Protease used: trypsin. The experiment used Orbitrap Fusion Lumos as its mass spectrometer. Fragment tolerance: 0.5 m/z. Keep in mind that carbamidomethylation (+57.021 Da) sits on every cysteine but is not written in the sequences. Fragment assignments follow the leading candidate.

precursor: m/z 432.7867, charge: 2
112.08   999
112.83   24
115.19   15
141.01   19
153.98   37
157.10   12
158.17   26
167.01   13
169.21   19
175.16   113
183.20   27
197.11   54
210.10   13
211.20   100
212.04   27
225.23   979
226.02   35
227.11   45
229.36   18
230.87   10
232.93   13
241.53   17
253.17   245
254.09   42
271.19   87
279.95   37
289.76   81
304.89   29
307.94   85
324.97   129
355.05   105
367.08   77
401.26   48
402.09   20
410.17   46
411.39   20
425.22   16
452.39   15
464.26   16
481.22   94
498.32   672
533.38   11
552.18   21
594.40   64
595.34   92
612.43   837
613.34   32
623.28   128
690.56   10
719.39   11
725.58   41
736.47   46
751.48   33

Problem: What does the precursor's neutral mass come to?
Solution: 863.559 Da; that is (m/z − 1.00728) times 2.

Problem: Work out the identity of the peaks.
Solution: {"y1-NH3": 158.17, "y1": 175.16, "a2": 183.20, "b2": 211.20, "y2-NH3": 271.19, "b4": 367.08, "y3": 401.26, "y4-NH3": 481.22, "y4": 498.32, "y7": 751.48}

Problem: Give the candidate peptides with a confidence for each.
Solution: LPVGPLLR
Chance of being right: 95%

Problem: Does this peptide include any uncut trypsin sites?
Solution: Count: 0.

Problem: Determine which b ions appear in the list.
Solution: b2 and b4.

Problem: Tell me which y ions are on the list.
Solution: y1, y3, y4 and y7.

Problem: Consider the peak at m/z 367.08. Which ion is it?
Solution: It is b4 at m/z 367.08: the first 4 residues (LPVG), charge 1+.